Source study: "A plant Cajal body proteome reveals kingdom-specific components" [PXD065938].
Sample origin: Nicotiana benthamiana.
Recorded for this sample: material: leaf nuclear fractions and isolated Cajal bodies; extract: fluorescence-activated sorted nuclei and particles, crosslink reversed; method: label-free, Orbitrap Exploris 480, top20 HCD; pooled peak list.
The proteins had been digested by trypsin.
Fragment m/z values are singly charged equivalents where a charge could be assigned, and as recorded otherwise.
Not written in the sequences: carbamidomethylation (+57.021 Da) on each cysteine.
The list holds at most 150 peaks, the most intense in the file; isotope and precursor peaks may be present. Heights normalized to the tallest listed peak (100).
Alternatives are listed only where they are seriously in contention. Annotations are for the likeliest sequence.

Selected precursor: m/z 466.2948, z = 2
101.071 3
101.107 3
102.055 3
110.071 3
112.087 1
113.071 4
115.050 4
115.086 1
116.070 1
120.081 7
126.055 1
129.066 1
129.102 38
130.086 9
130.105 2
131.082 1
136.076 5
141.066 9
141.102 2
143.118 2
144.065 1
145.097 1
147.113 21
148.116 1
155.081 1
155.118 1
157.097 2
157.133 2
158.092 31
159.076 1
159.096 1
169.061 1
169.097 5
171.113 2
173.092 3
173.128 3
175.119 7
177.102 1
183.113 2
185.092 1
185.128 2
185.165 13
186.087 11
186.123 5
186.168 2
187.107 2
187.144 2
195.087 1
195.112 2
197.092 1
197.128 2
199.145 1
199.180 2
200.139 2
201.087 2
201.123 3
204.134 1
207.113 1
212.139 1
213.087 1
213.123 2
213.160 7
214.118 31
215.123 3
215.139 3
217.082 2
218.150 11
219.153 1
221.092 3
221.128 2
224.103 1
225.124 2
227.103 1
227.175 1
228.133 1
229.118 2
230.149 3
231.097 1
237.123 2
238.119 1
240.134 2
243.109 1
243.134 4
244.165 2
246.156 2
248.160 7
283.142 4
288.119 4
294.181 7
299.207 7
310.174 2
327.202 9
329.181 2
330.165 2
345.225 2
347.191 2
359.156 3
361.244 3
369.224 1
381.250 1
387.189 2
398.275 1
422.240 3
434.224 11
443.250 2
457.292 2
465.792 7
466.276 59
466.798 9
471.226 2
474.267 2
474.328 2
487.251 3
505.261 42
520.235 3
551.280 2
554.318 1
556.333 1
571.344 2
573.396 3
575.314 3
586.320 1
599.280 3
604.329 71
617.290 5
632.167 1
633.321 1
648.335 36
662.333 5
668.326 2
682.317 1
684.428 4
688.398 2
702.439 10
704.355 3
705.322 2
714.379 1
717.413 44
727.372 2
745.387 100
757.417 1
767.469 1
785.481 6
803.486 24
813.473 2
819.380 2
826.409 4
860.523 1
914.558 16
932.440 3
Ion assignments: 147.113 -> y1+, 248.160 -> y2+, 361.244 -> y3+, 474.328 -> y4+, 573.396 -> y5+, 702.439 -> y6+, 803.486 -> y7+, 230.149 -> b2+, 571.344 -> b5+, 684.428 -> b6+, 785.481 -> b7+, 129.102 -> y1-H2O+, 130.086 -> y1-NH3+, 212.139 -> b2-H2O+, 213.123 -> b2-NH3+, 554.318 -> b5-NH3+, 767.469 -> b7-H2O+, 101.107 -> a1+, 457.292 -> parent-H2O++, 102.055 -> E immonium, 130.105 -> y1-H2O+ 13C, 148.116 -> y1+ 13C
Shortlist:
  KTEVLLTK | highly likely
Formula: C42H78N10O13; Theoretical neutral mass: 930.5750 Da; Precursor error: +0.1 ppm; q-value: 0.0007; Measured neutral mass: 930.575 Da